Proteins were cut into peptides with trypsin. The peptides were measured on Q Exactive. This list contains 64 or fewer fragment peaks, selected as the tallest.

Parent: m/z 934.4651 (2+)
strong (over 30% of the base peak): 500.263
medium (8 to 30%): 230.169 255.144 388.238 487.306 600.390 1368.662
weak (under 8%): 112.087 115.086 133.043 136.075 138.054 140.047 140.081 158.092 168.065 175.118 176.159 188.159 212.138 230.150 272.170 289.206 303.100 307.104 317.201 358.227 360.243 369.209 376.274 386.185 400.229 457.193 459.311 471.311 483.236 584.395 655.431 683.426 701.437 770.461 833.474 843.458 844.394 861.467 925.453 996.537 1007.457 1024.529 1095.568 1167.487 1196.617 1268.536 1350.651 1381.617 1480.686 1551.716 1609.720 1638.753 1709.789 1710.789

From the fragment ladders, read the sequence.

Precursor: m/z 934.4651; charge: 2+; neutral mass: 1866.916 Da.

The y series is read from the C-terminus and starts from water plus a proton (19.018):
y1 175.118: +156.100 = R
y2 272.170: +97.052 = P
y4 500.263: +228.093 = a gap that could be D + L/I, or E + V, or M + P, or N + N
y? 844.394: +344.131 = an unresolved gap
y? 1007.457: +163.063 = Y
y? 1167.487: +160.030 = C(+57.02)
y? 1268.536: +101.049 = T
y? 1381.617: +113.081 = L/I
y? 1480.686: +99.069 = V
y? 1551.716: +71.030 = A
Beyond the last y ion, up to the whole peptide (MH+): 316.21 = S with the terminal +229.16

b ladder, read from the N-terminal end, beginning with a proton (1.007):
b1 317.201: +316.194 = S with the terminal +229.16
b2 388.238: +71.037 = A
b3 487.306: +99.068 = V
b4 600.390: +113.084 = L/I
b5 701.437: +101.047 = T
b6 861.467: +160.030 = C(+57.02)
b7 1024.529: +163.062 = Y
b8 1095.568: +71.039 = A
b9 1196.617: +101.049 = T
b11 1368.662: +172.045 = a gap that could be D + G

Combined: [+229.1629]-SAVLTC[+57.0215]YAT[172.045 Da][228.093 Da]PR. These steps give only the mass of each gap. Mass does not tell L from I, so L stands for either.

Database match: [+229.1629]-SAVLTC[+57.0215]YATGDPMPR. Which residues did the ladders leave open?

172.045: GD, 172.048 by calculation
228.093: PM, 228.093 by calculation
Calculated mass 1866.917 Da; observed 1866.916 Da.

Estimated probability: 0.99
Fragment matches:
- y1, 175.118
- y2, 272.170
- y4, 500.263
- y8, 844.394
- y9, 1007.457
- y10, 1167.487
- y11, 1268.536
- y12, 1381.617
- y13, 1480.686
- y14, 1551.716
- b1, 317.201
- b2, 388.238
- b3, 487.306
- b4, 600.390
- b5, 701.437
- b6, 861.467
- b7, 1024.529
- b8, 1095.568
- b9, 1196.617
- b11, 1368.662
- y1-NH3, 158.092
- y2-NH3, 255.144
- y3-NH3, 386.185
- y4-NH3, 483.236
- b5-H2O, 683.426
- b6-H2O, 843.458
- b11-H2O, 1350.651
- a1, 289.206
- a2, 360.243
- a3, 459.311
- a6, 833.474
- a7, 996.537
- precursor-H2O++, 925.453
- imm R-NH3, 112.087
- imm C(cam), 133.043
- imm Y, 136.075
- tag ion, 230.169